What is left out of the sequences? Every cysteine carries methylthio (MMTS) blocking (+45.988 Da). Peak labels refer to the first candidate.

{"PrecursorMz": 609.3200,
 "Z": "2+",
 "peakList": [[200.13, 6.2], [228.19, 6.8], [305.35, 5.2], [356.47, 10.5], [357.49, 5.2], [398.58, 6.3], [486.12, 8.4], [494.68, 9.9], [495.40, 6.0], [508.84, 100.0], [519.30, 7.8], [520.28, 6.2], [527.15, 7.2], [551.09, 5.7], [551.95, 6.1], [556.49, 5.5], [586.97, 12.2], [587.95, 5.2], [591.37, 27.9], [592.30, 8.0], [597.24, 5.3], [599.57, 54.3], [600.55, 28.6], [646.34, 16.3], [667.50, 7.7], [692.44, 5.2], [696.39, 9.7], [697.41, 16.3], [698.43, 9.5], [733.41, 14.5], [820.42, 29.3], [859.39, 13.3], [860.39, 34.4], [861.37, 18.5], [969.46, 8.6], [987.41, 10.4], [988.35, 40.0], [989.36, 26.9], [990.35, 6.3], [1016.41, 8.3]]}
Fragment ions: 646.34 y5, 733.41 y6 +S, 820.42 y7 +S, 1016.41 y9 +PV, 508.84 y9++
Peptide call: SNPVSSPFQVR [90%]
Formula: C53H84N16O17
Theoretical neutral mass: 1216.6200 Da
Bonds covered: 4 of 10
Protein match: PDZ and LIM domain protein Zasp (BEMITA_LOCUS6329, A0A9P0CF36)
Position in protein: 384-394
Neutral mass: 1216.625 Da
Stretches of unproven order: S1-N2, P3-V4, P7-R11

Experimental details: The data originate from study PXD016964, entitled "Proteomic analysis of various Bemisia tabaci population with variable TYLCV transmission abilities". Biological source: Bemisia tabaci. Sample details: material: whole adult insects; medium: cotton seedlings. The peptides come from proteins digested with trypsin. The spectra were recorded on LTQ Orbitrap Velos. MS2 resolution: low (0.5 m/z tolerance).